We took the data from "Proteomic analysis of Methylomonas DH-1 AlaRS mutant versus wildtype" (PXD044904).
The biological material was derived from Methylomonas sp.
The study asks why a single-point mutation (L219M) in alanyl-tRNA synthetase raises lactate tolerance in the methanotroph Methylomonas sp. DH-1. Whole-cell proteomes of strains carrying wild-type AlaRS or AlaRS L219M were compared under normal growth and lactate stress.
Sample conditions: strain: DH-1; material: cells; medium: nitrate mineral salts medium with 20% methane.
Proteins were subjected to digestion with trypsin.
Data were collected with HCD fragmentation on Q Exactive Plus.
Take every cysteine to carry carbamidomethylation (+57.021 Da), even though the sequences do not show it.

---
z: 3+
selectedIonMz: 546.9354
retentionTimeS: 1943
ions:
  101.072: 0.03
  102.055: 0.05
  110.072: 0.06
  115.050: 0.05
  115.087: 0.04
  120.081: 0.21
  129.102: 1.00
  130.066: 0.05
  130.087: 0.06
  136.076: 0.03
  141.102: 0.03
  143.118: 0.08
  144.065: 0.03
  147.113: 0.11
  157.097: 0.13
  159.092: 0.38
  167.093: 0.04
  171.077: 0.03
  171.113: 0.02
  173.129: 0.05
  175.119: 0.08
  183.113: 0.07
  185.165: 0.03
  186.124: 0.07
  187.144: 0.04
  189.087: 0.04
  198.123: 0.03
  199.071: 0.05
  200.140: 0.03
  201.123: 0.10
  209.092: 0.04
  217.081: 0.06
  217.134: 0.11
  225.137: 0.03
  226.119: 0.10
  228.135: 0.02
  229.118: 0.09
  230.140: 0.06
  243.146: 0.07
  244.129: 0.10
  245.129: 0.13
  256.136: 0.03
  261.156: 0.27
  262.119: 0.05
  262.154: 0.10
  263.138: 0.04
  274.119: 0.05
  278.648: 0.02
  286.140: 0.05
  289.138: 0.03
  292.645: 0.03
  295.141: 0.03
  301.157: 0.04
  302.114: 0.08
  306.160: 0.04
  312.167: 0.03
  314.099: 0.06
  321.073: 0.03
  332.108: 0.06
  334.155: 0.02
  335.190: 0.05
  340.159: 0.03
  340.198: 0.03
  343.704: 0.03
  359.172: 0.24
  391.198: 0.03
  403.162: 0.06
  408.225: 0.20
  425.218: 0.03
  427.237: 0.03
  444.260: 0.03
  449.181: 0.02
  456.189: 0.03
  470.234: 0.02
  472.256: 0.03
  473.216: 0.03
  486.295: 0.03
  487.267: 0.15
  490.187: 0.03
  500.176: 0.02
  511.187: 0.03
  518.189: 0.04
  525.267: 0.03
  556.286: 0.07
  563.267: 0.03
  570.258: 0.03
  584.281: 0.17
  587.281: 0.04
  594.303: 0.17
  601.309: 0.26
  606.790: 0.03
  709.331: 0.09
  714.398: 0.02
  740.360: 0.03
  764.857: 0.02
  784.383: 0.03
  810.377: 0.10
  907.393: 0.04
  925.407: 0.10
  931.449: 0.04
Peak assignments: y(1) +K 147.113, y(2) +N 261.156, y(3) +F 408.225, y(4) +W 594.303, y(5) +D 709.331, y(6) +T 810.377, y(7) +D 925.407, b(2) +GG 115.050, b(3) +K 243.146, b(4) +P 340.198, b(5) +F 487.267, b(6) +N 601.309, b(6)++ 301.157, b(7) +I 714.398, y(1)-H2O 129.102, y(1)-NH3 130.087, y(2)-NH3 244.129, y(3)-NH3 391.198, y(7)-H2O 907.393, b(3)-H2O 225.137, b(3)-NH3 226.119, b(6)-NH3 584.281, b(6)-NH3++ 292.645, int. DTD-H2O 314.099, int. DTD 332.108, int. PFN 359.172, int. TDW 403.162, int. DWF 449.181, int. PFNI 472.256, int. DTDW 518.189, int. PFNID 587.281, F immonium 120.081, W immonium 159.092
Rank 1: GGKPFNIDTDWFNK (high)
Mods: none
Chemical formula: C76H107N19O22
Mass error: +0.3 ppm
Share of listed intensity explained: 59%
Cleavages seen: 12 of 13
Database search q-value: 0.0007
Protein: Pyrophosphate--fructose 6-phosphate 1-phosphotransferase (pfp, A0AA91DG17)
Order not shown by the fragments: none